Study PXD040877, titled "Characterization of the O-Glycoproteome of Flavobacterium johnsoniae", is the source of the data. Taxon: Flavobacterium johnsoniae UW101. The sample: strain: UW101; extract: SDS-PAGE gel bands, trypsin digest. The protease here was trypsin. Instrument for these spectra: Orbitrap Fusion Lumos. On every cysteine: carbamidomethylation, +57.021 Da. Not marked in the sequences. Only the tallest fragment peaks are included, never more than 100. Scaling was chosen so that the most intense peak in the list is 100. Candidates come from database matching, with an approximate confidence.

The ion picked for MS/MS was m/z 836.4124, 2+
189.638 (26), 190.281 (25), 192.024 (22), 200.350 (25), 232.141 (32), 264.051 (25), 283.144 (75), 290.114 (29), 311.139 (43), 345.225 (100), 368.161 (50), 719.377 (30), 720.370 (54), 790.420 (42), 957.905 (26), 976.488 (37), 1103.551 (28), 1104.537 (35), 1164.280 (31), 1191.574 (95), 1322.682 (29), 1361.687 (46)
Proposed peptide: YFGLSGAAN[Deamidated]APYNLGR
Certainty: 60%
Close rivals: YFGLSGAANAPYN[Deamidated]LGR, 35%
The fragments leave the site open.
Protein: Peptidase subfamily M43A (Fjoh_4597, A5FB17)
Location: 208-223
Organism: Flavobacterium johnsoniae
Marked peaks (top candidate):
232.14 y2+
283.14 a2+
311.14 b2+
345.23 y3+
368.16 b3+
719.38 y6+
790.42 y7+
976.49 y9+
1104.54 y11+
1191.57 y12+
1361.69 y14+